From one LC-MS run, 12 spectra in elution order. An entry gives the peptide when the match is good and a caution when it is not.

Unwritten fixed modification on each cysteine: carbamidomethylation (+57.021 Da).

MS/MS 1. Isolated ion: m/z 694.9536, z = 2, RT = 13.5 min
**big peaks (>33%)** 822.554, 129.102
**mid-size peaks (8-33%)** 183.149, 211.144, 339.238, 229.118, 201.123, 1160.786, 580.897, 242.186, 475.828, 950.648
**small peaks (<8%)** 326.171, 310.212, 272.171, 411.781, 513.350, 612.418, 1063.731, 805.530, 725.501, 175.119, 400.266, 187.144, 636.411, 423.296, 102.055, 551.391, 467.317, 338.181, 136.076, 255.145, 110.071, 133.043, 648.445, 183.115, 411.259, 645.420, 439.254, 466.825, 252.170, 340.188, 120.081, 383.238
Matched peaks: y1+ at 175.119; y2+ at 272.171; y3+ at 400.266; y4+ at 513.350; y5+ at 612.418; y6+ at 725.501; y7+ at 822.554; y7++ at 411.781; y8+ at 950.648; y8++ at 475.828; y9+ at 1063.731; y10+ at 1160.786; y10++ at 580.897; y11++ at 645.420; b2+ at 229.118; b3+ at 326.171; b4+ at 439.254; y2-NH3+ at 255.145; y3-NH3+ at 383.238; y7-NH3+ at 805.530; y8-NH3++ at 467.317; y11-H2O++ at 636.411; a2+ at 201.123; a4+ at 411.259; int. PL-CO at 183.149; int. PL at 211.144; int. LK at 242.186; int. PLV at 310.212; int. PLK at 339.238; int. EPL at 340.188; int. PLVI at 423.296; int. PLVIK at 551.391; int. PLKPLV at 648.445; Imm-E at 102.055
Sequence: VEPLKPLVIKPR
Chance of being right: 99%
Alternatives: none close

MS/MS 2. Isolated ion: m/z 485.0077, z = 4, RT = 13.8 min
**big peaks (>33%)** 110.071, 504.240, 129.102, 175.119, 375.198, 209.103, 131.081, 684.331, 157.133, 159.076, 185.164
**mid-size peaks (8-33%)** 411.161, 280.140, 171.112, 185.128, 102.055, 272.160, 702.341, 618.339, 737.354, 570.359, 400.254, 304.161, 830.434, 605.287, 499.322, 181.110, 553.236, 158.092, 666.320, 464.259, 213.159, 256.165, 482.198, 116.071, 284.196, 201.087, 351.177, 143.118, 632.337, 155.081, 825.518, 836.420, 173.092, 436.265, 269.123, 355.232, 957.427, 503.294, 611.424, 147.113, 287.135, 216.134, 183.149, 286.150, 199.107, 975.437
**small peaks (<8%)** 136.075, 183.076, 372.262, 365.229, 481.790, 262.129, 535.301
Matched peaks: y1+ at 175.119; y2+ at 304.161; y3+ at 375.198; y4+ at 504.240; y5+ at 605.287; y6+ at 702.341; y9+ at 975.437; y13++ at 684.331; b2+ at 216.134; b4+ at 400.254; b5+ at 499.322; b6+ at 570.359; b9+ at 825.518; b10++ at 481.790; b13++ at 618.339; y1-NH3+ at 158.092; y2-H2O+ at 286.150; y2-NH3+ at 287.135; y9-H2O+ at 957.427; b2-NH3+ at 199.107; a4+ at 372.262; int. SA-CO at 131.081; int. VA-CO at 143.118; int. AL-CO at 157.133; int. SA at 159.076; int. VA at 171.112; int. EA-CO at 173.092; int. AH-CO at 181.110; int. EA-H2O at 183.076; int. AL at 185.128; int. LV-CO at 185.164; int. EA at 201.087; int. AH at 209.103; int. LV at 213.159; int. ALA at 256.165; int. SAL at 272.160; int. AAH at 280.140; int. ALV at 284.196; int. AAHA at 351.177; int. ALVA at 355.232; int. HASD at 411.161; Imm-E at 102.055; Imm-H at 110.071
Sequence: KSALVALAAHASDPTEAER
Chance of being right: 99%
Alternatives: none close

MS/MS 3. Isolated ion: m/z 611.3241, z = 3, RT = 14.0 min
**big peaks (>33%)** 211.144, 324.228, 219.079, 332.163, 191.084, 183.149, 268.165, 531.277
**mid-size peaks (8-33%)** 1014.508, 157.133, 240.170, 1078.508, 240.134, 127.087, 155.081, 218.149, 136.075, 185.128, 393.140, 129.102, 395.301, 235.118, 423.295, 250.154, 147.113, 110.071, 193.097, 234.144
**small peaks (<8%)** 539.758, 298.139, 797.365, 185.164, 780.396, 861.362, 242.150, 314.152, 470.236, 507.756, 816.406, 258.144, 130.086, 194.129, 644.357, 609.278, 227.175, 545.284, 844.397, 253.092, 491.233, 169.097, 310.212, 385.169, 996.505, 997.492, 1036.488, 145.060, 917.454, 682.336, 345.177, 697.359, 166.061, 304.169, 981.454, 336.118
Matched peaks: y1+ at 147.113; y2+ at 218.149; y4+ at 470.236; y6+ at 697.359; y7+ at 844.397; y8+ at 981.454; y8++ at 491.233; y9+ at 1078.508; y9++ at 539.758; b2+ at 219.079; b3+ at 332.163; y1-H2O+ at 129.102; y1-NH3+ at 130.086; y7-CH4SO+ at 780.396; y8-CH4SO+ at 917.454; y9-CH4SO+ at 1014.508; y9-CH4SO++ at 507.756; b2-CH4SO+ at 155.081; b3-CH4SO+ at 268.165; b3-H2O+ at 314.152; a2+ at 191.084; a3+ at 304.169; int. LVP at 310.212; int. IPL at 324.228; int. PLLV at 423.295; int. PHM[Oxidation]NL at 609.278; Imm-H at 110.071
Sequence: M[Oxidation]AIPLLVPHM[Oxidation]NLHDAK
Chance of being right: 99%
Alternatives: none close

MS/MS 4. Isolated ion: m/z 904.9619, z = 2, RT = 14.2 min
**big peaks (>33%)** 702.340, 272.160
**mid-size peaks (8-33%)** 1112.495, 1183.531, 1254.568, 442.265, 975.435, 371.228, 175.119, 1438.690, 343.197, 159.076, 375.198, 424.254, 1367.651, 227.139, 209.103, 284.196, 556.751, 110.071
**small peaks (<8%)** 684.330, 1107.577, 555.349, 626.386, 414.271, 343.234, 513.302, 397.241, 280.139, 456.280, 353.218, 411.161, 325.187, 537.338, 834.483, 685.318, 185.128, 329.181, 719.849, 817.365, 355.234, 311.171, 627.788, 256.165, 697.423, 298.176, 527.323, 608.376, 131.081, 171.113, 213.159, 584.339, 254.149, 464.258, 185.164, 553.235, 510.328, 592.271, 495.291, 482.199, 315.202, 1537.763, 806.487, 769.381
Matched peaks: y1+ at 175.119; y3+ at 375.198; y6+ at 702.340; y7+ at 817.365; y9+ at 975.435; y10+ at 1112.495; y10++ at 556.751; y11+ at 1183.531; y11++ at 592.271; y12+ at 1254.568; y12++ at 627.788; y13+ at 1367.651; y13++ at 684.330; y14+ at 1438.690; y14++ at 719.849; y15+ at 1537.763; y15++ at 769.381; b2+ at 159.076; b3+ at 272.160; b4+ at 371.228; b5+ at 442.265; b6+ at 555.349; b7+ at 626.386; b8+ at 697.423; b9+ at 834.483; b12+ at 1107.577; y6-NH3+ at 685.318; b3-H2O+ at 254.149; b4-H2O+ at 353.218; b5-H2O+ at 424.254; b6-H2O+ at 537.338; b7-H2O+ at 608.376; a2+ at 131.081; a4+ at 343.234; a5+ at 414.271; a9+ at 806.487; int. VA at 171.113; int. AL at 185.128; int. LV-CO at 185.164; int. AH at 209.103; int. LV at 213.159; int. ALA at 256.165; int. AAH at 280.139; int. ALV at 284.196; int. ALVA at 355.234; int. HASD at 411.161; Imm-H at 110.071
Sequence: SALVALAAHASDPTEAER
Chance of being right: 99%
Alternatives: none close

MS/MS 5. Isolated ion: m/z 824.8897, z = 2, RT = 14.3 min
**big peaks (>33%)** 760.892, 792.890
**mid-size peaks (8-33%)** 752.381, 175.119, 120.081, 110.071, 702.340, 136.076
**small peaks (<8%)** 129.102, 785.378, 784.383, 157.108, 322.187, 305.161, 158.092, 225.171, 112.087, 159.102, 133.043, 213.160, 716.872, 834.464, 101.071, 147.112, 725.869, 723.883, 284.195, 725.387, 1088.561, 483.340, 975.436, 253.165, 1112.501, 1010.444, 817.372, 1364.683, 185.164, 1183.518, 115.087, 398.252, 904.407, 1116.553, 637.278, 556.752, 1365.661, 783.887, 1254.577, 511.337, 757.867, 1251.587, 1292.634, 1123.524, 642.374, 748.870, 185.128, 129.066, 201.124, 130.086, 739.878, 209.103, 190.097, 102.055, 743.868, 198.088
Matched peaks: y1+ at 175.119; y2+ at 322.187; b3+ at 398.252; b4+ at 511.337; b5+ at 642.374; y1-H2O+ at 157.108; y1-NH3+ at 158.092; y2-NH3+ at 305.161; b2-NH3+ at 253.165; b9-CH4SO+ at 1116.553; a4+ at 483.340; precursor-CH4SO++ at 792.890; Imm-Q at 101.071; Imm-R-NH3 at 112.087; Imm-F at 120.081; Imm-Y at 136.076
Sequence: RLQLMM[Oxidation]YNNM[Oxidation]FR
Chance of being right: 65%
Alternatives: RLQLM[Oxidation]M[Oxidation]YNNMFR, probability 20%

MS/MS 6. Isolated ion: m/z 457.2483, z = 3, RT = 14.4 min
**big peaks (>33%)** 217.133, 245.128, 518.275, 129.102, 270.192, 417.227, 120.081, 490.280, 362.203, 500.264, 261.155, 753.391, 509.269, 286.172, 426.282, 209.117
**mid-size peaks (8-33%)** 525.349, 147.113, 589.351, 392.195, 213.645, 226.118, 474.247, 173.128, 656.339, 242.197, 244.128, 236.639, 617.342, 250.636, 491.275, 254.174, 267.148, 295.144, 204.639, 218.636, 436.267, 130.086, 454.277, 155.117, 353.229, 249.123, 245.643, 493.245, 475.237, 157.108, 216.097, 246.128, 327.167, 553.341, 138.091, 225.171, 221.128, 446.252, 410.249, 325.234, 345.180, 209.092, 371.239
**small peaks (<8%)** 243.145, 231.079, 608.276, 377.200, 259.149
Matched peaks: y1+ at 147.113; y2+ at 261.155; y3+ at 362.203; y4+ at 509.269; y5+ at 656.339; y6+ at 753.391; y6++ at 377.200; b2+ at 270.192; b3+ at 417.227; b3++ at 209.117; b4+ at 518.275; b5+ at 617.342; y1-H2O+ at 129.102; y1-NH3+ at 130.086; y2-H2O+ at 243.145; y2-NH3+ at 244.128; y3-NH3+ at 345.180; b3-CH4SO+ at 353.229; b4-CH4SO+ at 454.277; b4-H2O+ at 500.264; b4-H2O++ at 250.636; b5-CH4SO+ at 553.341; a2+ at 242.197; a4+ at 490.280; a5+ at 589.351; int. TN at 216.097; int. PF-CO at 217.133; int. FT-CO at 221.128; int. PF at 245.128; int. FT at 249.123; int. FF-CO at 267.148; int. FF at 295.144; int. PFF at 392.195; int. PFFT at 493.245; Imm-F at 120.081
Sequence: RIM[Oxidation]TVPFFTNK
Chance of being right: 99%
Alternatives: none close

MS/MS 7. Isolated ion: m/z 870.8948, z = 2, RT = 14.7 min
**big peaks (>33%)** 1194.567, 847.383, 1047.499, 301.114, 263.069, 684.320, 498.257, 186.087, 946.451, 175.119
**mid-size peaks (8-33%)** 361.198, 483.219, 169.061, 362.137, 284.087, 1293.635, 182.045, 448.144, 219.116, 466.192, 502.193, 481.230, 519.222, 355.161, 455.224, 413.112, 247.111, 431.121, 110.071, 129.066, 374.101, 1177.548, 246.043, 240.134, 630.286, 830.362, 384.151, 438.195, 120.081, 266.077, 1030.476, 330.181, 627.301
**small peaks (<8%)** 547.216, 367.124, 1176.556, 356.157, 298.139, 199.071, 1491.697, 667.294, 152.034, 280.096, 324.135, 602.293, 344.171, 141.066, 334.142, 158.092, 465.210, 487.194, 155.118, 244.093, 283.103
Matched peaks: y1+ at 175.119; y2+ at 361.198; y3+ at 498.257; y4+ at 627.301; y5+ at 684.320; y6+ at 847.383; y7+ at 946.451; y8+ at 1047.499; y9+ at 1194.567; y10+ at 1293.635; b2+ at 186.087; b3+ at 301.114; b4+ at 448.144; b5+ at 547.216; y2-NH3+ at 344.171; y3-NH3+ at 481.230; y5-NH3+ at 667.294; y6-NH3+ at 830.362; y8-NH3+ at 1030.476; y9-H2O+ at 1176.556; y9-NH3+ at 1177.548; y12-CH4SO+ at 1491.697; b2-NH3+ at 169.061; b3-H2O+ at 283.103; b3-NH3+ at 284.087; b4-CH4SO+ at 384.151; b4-NH3+ at 431.121; b5-CH4SO+ at 483.219; b6-CH4SO+ at 630.286; a2+ at 158.092; a5+ at 519.222; int. M[Oxidation]V-CO at 219.116; int. QD at 244.093; int. M[Oxidation]V at 247.111; int. DM[Oxidation] at 263.069; int. DM[Oxidation]V at 362.137; int. YGEH at 487.194; Imm-H at 110.071; Imm-F at 120.081
Sequence: GQDM[Oxidation]VFTVYGEHWR
Chance of being right: 99%
Alternatives: none close

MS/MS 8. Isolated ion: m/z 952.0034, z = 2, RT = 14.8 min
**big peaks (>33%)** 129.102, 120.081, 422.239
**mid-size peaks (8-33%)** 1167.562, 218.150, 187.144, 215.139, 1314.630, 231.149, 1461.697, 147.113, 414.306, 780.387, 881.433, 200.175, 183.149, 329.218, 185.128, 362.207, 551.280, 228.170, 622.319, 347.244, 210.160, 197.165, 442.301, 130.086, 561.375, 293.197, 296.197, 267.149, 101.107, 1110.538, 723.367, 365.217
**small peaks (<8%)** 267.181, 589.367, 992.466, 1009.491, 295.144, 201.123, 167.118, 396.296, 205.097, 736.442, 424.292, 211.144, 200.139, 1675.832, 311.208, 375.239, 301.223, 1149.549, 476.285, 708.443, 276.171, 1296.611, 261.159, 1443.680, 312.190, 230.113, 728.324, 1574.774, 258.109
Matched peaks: y1+ at 147.113; y2+ at 218.150; y3+ at 365.217; y4+ at 422.239; y5+ at 551.280; y6+ at 622.319; y7+ at 723.367; y8+ at 780.387; y9+ at 881.433; y10+ at 1009.491; y11+ at 1110.538; y12+ at 1167.562; y13+ at 1314.630; y14+ at 1461.697; y15+ at 1574.774; y16+ at 1675.832; b2+ at 228.170; b3+ at 329.218; b4+ at 442.301; b5+ at 589.367; b6+ at 736.442; y1-H2O+ at 129.102; y1-NH3+ at 130.086; y2-H2O+ at 200.139; y2-NH3+ at 201.123; y10-NH3+ at 992.466; y12-H2O+ at 1149.549; y13-H2O+ at 1296.611; y14-H2O+ at 1443.680; b2-H2O+ at 210.160; b2-NH3+ at 211.144; b3-H2O+ at 311.208; b3-NH3+ at 312.190; b4-H2O+ at 424.292; a1+ at 101.107; a2+ at 200.175; a3+ at 301.223; a4+ at 414.306; a5+ at 561.375; a6+ at 708.443; int. TI-CO at 187.144; int. FG at 205.097; int. TI at 215.139; int. TQ at 230.113; int. AEG at 258.109; int. IF at 261.159; int. FF-CO at 267.149; int. FF at 295.144; int. TIF at 362.207; Imm-F at 120.081
Sequence: KVTIFFGTQTGTAEGFAK
Chance of being right: 99%
Alternatives: none close

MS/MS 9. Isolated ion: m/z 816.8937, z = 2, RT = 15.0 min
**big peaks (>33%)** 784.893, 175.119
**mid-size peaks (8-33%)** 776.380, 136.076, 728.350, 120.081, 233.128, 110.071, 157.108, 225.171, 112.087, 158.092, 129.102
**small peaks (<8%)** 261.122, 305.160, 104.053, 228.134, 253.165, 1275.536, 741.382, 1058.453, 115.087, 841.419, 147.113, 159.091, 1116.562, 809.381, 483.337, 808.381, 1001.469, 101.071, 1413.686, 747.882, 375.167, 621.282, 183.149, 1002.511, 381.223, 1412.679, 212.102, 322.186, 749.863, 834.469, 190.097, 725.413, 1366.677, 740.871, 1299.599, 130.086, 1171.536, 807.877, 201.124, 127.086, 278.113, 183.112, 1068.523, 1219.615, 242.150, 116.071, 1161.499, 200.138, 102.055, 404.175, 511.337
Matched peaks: y1+ at 175.119; y2+ at 322.186; b4+ at 511.337; y1-H2O+ at 157.108; y1-NH3+ at 158.092; y2-NH3+ at 305.160; y8-CH4SO+ at 1058.453; y9-CH4SO+ at 1171.536; y10-CH4SO+ at 1299.599; y11-CH4SO+ at 1412.679; b2-NH3+ at 253.165; b3-NH3+ at 381.223; b6-CH4SO+ at 725.413; b9-CH4SO+ at 1116.562; a4+ at 483.337; precursor-CH4SO++ at 784.893; precursor-H2O++ at 807.877; precursor-NH3++ at 808.381; Imm-Q at 101.071; Imm-M at 104.053; Imm-R-NH3 at 112.087; Imm-F at 120.081; Imm-Y at 136.076; y11-CH4SO+ M+1 at 1413.686
Sequence: RLQLMM[Oxidation]YNNMFR
Chance of being right: 55%
Alternatives: RLQLM[Oxidation]MYNNMFR, probability 30%

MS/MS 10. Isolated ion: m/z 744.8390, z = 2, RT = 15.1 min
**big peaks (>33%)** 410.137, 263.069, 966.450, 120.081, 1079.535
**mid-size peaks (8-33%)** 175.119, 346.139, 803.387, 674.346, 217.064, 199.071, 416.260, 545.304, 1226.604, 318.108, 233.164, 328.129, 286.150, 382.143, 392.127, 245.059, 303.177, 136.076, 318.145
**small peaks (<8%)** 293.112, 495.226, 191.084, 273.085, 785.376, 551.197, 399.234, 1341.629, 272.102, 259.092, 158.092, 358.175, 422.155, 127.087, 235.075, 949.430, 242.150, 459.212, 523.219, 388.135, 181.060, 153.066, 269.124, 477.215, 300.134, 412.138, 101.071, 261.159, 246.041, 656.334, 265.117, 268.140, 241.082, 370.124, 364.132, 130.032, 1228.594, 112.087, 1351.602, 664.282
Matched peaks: y1+ at 175.119; y2+ at 303.177; y3+ at 416.260; y4+ at 545.304; y5+ at 674.346; y6+ at 803.387; y7+ at 966.450; y8+ at 1079.535; y9+ at 1226.604; y10+ at 1341.629; b2+ at 263.069; b3+ at 410.137; b4+ at 523.219; y1-NH3+ at 158.092; y2-NH3+ at 286.150; y3-NH3+ at 399.234; y5-H2O+ at 656.334; y6-H2O+ at 785.376; y7-NH3+ at 949.430; b2-CH4SO+ at 199.071; b2-H2O+ at 245.059; b3-CH4SO+ at 346.139; b3-H2O+ at 392.127; a2+ at 235.075; a3+ at 382.143; a4+ at 495.226; int. FI-CO at 233.164; int. EE-H2O at 241.082; int. LQ at 242.150; int. EE at 259.092; int. FI at 261.159; int. YE-CO at 265.117; int. YE at 293.112; int. EEE-H2O at 370.124; int. EEE at 388.135; int. YEE at 422.155; int. YEEE at 551.197; Imm-Q at 101.071; Imm-R-NH3 at 112.087; Imm-F at 120.081; Imm-Y at 136.076
Sequence: M[Oxidation]DFIYEEELQR
Chance of being right: 99%
Alternatives: none close

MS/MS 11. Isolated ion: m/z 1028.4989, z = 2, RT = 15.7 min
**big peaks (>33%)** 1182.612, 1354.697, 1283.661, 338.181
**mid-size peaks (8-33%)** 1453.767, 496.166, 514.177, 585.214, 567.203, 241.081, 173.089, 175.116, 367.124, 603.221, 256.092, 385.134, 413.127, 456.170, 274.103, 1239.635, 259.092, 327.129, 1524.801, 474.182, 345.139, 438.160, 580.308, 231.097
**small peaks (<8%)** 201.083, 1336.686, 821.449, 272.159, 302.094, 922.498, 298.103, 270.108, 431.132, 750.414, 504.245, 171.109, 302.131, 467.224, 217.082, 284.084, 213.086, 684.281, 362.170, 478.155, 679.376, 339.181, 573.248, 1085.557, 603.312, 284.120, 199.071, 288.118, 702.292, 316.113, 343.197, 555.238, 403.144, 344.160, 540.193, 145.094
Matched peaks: y2+ at 338.181; y3+ at 467.224; y4+ at 580.308; y5+ at 679.376; y6+ at 750.414; y7+ at 821.449; y8+ at 922.498; y9+ at 1085.557; y10+ at 1182.612; y11+ at 1283.661; y12+ at 1354.697; y13+ at 1453.767; y14+ at 1524.801; b2+ at 259.092; b3+ at 316.113; b6+ at 603.221; b7+ at 702.292; y12-H2O+ at 1336.686; b2-H2O+ at 241.081; b3-H2O+ at 298.103; b4-H2O+ at 413.127; b5-H2O+ at 514.177; b6-H2O+ at 585.214; b7-H2O+ at 684.281; a2+ at 231.097; a3+ at 288.118; int. DT-H2O at 199.071; int. DT at 217.082; int. GDT-H2O at 256.092; int. TAV at 272.159; int. GDT at 274.103; int. TAVA at 343.197; int. TPY-H2O at 344.160; int. GDTA at 345.139; int. TPY at 362.170; int. EGDT at 403.144; int. PYTAA at 504.245; int. PYTAAV at 603.312
Sequence: EEGDTAVATPYTAAVLEYR
Chance of being right: 99%
Alternatives: none close

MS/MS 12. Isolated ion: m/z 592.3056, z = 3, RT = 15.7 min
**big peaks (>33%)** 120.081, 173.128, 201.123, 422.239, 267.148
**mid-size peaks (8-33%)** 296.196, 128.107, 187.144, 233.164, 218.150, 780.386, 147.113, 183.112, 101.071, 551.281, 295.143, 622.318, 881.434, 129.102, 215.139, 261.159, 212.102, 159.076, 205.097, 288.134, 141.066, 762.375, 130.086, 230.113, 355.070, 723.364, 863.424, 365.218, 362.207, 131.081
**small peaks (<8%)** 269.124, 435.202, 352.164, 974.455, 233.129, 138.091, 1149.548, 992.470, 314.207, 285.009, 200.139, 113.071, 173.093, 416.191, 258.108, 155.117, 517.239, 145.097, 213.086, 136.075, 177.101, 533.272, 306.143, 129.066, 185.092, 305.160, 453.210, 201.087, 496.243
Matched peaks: y1+ at 147.113; y2+ at 218.150; y3+ at 365.218; y3++ at 183.112; y4+ at 422.239; y5+ at 551.281; y6+ at 622.318; y7+ at 723.364; y8+ at 780.386; y9+ at 881.434; b2+ at 201.123; b3+ at 314.207; y1-H2O+ at 129.102; y1-NH3+ at 130.086; y2-H2O+ at 200.139; y5-H2O+ at 533.272; y8-H2O+ at 762.375; y9-H2O+ at 863.424; y10-NH3+ at 992.470; y10-H2O++ at 496.243; y12-H2O+ at 1149.548; b3-H2O+ at 296.196; a2+ at 173.128; int. GT-CO at 131.081; int. GT-H2O at 141.066; int. TA-CO at 145.097; int. GT at 159.076; int. TA at 173.093; int. FG-CO at 177.101; int. TI-CO at 187.144; int. AE at 201.087; int. FG at 205.097; int. TQ-H2O at 212.102; int. TI at 215.139; int. TQ at 230.113; int. IF-CO at 233.164; int. AEG at 258.108; int. IF at 261.159; int. FF-CO at 267.148; int. FGT-H2O at 288.134; int. FF at 295.143; int. FGT at 306.143; int. FFG at 352.164; int. TIF at 362.207; int. FFGT at 453.210; Imm-Q at 101.071; Imm-F at 120.081
Sequence: VTIFFGTQTGTAEGFAK
Chance of being right: 99%
Alternatives: none close

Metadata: Enzymatic digestion was performed using trypsin. For these measurements the instrument was Q Exactive.